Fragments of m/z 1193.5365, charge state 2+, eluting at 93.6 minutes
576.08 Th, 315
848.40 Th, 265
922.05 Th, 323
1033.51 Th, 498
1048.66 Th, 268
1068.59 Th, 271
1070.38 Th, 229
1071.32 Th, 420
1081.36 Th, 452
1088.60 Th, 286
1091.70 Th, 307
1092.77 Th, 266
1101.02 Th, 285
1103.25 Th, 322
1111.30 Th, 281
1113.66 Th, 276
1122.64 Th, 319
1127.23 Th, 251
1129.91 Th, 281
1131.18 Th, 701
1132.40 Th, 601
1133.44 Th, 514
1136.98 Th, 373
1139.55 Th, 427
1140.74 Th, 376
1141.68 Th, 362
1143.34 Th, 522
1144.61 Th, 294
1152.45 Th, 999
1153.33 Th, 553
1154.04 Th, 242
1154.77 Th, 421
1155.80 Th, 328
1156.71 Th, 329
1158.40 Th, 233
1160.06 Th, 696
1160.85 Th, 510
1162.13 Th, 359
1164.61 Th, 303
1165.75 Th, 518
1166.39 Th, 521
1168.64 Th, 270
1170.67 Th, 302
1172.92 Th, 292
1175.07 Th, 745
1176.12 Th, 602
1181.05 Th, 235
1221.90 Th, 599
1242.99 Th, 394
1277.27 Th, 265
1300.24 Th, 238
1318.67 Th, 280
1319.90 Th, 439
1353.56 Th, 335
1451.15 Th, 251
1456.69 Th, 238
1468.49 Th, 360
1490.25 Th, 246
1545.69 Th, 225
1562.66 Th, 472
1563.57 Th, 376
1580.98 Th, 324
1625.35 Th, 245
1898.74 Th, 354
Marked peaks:
848.40: y7
1033.51: y9 +AN
1318.67: y11 +WV
1562.66: y13 +PF
1068.59: b9
1353.56: b11 +WV
1625.35: b14 +ANS
1898.74: b16 +WS
1545.69: y13-17
1563.57: y13 isotope
First choice: YDLDDSDPFWVANSWSPFPK
How sure: 0.90
Lower-ranked matches: none
Elemental formula: C113H148N24O34
Error: -0.2 ppm
Bond coverage: 6 of 19
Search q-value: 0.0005
Neutral mass: 2385.058 Da
Order taken from the database: Y1-D7, P8-F9, W10-V11, A12-N13, W15-S16, P17-K20

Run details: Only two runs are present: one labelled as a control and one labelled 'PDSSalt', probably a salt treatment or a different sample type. Protein cleavage by trypsin. The method of fragmentation was CID. Expect fragment mass errors of up to 0.5 m/z.